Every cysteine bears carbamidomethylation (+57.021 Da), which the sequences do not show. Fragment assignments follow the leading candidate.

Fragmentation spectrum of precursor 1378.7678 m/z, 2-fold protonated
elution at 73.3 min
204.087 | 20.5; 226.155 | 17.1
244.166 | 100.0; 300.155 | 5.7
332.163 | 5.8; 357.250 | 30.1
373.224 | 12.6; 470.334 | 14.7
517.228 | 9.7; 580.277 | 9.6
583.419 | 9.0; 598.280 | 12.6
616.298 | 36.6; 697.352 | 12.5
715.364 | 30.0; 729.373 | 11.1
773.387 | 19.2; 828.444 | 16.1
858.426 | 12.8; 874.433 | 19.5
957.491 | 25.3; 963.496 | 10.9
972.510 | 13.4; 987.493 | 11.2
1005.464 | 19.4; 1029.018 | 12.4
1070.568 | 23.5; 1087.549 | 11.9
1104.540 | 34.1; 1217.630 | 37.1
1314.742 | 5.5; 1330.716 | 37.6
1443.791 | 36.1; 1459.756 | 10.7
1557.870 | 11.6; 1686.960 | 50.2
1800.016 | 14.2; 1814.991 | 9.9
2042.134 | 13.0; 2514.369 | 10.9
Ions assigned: 244.17: y2 +PK, 357.25: y3 +L, 470.33: y4 +I, 583.42: y5 +L, 1314.74: y12, 1686.96: y15 +PFK, 1800.02: y16 +L, 2042.13: y18 +LE, 300.16: b3 +VAE, 616.30: b6 +STQ, 715.36: b7 +V, 828.44: b8 +L, 957.49: b9 +E, 1070.57: b10 +L, 972.51: b18²⁺, 1087.55: b20²⁺ +MV, 226.16: y2-H2O, 598.28: b6-H2O, 697.35: b7-H2O, 963.50: b18-H2O²⁺, 1029.02: b19-H2O²⁺, 332.16: int(TMV), 373.22: int(PFK)
Putative peptide: VAESTQVLELPFKGDDITMVLILPK [99%]
Modified residues: none; Molecular formula: C126H210N28O38S; Monoisotopic mass: 2755.5082 Da; Precursor mass error: +4.7 ppm; Matched intensity: 60%; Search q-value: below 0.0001; Protein: Antithrombin-III (SERPINC1, P41361); Position in protein: 296-320; Organism: Bos taurus; Order not shown by the fragments: V1-E3, S4-Q6, P11-K13, G14-T18, M19-V20, P24-K25

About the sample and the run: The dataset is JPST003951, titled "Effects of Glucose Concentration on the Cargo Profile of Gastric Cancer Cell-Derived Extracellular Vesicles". The sample material stems from Mus musculus. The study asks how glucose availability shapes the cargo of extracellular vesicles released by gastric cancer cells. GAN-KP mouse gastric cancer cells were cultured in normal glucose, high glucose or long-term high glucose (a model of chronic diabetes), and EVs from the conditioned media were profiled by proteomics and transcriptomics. The sample: strain: GAN-KP gastric cancer cells; material: extracellular vesicles from conditioned medium. The protease used was trypsin. Run on Q Exactive.